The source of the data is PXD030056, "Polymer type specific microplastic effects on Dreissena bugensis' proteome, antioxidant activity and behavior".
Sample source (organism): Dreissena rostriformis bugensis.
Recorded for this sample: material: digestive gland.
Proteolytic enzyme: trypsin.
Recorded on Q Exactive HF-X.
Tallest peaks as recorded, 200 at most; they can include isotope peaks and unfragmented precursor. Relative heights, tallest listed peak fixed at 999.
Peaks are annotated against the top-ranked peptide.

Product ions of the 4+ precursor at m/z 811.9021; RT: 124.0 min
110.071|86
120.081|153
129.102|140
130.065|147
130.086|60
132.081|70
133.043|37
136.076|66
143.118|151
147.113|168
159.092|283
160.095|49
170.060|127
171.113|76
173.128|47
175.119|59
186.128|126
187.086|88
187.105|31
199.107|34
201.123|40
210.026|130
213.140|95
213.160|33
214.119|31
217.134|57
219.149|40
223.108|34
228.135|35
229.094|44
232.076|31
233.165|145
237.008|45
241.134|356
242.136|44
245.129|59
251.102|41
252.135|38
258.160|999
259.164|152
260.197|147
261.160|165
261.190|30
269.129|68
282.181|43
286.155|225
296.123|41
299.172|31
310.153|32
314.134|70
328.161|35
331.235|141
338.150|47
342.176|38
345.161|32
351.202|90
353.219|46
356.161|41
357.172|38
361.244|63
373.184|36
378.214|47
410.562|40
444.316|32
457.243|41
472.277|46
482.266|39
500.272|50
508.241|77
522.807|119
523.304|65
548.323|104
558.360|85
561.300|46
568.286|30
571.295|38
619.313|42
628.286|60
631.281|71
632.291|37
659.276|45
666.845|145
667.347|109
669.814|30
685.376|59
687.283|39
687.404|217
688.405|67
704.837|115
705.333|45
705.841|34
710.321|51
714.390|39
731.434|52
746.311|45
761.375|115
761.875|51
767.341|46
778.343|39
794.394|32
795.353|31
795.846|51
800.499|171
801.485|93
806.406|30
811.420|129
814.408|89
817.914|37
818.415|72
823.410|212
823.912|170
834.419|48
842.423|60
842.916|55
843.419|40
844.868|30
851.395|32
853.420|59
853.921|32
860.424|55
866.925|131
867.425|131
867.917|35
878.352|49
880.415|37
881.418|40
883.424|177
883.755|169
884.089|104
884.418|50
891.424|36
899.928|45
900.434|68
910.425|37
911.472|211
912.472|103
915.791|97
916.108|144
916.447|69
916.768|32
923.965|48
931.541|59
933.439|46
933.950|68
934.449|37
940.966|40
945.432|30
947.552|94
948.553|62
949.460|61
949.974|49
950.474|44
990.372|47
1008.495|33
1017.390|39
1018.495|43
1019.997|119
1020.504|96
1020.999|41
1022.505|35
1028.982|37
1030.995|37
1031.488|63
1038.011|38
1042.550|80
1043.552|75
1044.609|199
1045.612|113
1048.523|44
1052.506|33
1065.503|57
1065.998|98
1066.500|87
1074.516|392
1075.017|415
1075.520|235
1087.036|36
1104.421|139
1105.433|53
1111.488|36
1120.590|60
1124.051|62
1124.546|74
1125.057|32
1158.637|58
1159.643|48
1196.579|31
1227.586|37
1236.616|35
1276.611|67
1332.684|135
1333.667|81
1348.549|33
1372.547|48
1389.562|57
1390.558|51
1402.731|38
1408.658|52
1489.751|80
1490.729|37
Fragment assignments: no ion series assigned
Peptide: no confident match
Observed mass: 3243.579 Da